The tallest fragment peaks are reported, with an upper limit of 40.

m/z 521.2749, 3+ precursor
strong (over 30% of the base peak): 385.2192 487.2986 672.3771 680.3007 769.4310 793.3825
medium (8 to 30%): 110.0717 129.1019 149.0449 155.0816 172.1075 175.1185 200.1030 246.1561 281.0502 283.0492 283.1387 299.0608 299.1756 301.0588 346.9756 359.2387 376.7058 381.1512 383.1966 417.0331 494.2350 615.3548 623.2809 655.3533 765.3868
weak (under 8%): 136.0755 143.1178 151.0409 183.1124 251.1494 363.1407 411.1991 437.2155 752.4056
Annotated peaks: y1+ 175.1185, y2+ 246.1561, y3+ 359.2387, y4+ 487.2986, y5+ 615.3548, y6+ 672.3771, y7+ 769.4310, y7++ 385.2192, b3+ 381.1512, b4+ 494.2350, b5+ 623.2809, b6+ 680.3007, b7+ 793.3825, y6-NH3+ 655.3533, y7-NH3+ 752.4056, y7-NH3++ 376.7058, b3-H2O+ 363.1407, a7+ 765.3868, int(PG) 155.0816, int(HL) 251.1494, int(PGQ) 283.1387, int(PGQQ) 411.1991, int(HLEG) 437.2155, H immonium 110.0717
Best match: DQHLEGLPGQQIAR
Certainty: very high
Chemical formula: C66H108N22O22; Precursor error: +1.3 ppm; Intensity explained: 76%; Bond coverage: 11 of 13; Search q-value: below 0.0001; Stretches of unproven order: D1-H3

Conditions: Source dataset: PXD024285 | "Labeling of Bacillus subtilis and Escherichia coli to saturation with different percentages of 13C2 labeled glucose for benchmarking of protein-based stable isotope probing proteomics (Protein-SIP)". Species in the dataset: Escherichia coli and Bacillus subtilis subsp. subtilis 6051-HGW. Recorded for this sample: strain: K12; material: cells; medium: M9 minimal medium with glucose; treatment: glucose-2-13C labeling; dose: 0% 13C2 glucose (natural abundance). Protein cleavage by trypsin. Spectra were recorded on Q Exactive Plus using HCD fragmentation.